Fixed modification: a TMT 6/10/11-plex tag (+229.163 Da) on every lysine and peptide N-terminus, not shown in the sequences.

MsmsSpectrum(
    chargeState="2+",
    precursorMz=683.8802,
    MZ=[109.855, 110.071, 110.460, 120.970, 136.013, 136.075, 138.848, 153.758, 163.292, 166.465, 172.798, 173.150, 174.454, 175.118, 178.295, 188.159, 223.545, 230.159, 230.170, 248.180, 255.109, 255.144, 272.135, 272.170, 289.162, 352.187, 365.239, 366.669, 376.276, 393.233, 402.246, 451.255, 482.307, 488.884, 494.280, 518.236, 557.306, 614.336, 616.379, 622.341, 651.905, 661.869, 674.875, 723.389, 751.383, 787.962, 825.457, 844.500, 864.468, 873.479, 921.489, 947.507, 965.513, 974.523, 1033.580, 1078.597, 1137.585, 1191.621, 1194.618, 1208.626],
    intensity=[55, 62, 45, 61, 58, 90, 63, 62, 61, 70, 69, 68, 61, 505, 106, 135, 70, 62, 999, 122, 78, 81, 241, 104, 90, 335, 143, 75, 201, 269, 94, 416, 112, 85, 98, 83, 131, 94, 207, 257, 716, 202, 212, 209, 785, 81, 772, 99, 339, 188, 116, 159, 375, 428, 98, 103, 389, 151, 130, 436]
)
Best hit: YTQELTLNR, confident
Modified residues: only the fixed ones
Calculated mass: 1365.7455 Da
Mass error: +0.2 ppm
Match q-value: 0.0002
Precursor neutral mass: 1365.746 Da
Fragment annotation:
175.118: y_1
289.162: y_2
402.246: y_3
616.379: y_5
873.479: y_7
974.523: y_8
393.233: b_1
494.280: b_2
622.341: b_3
751.383: b_4
864.468: b_5
965.513: b_6
1078.597: b_7
272.135: y_2-NH3
947.507: b_6-H2O
365.239: a_1
723.389: a_4
674.875: precursor-H2O^2+
136.075: immonium Y
230.170: intact tag

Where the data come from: Species of origin: Canis lupus familiaris. Experimental condition: strain: MDCK-II. Digested with trypsin. The mass spectrometer was Orbitrap Fusion Lumos.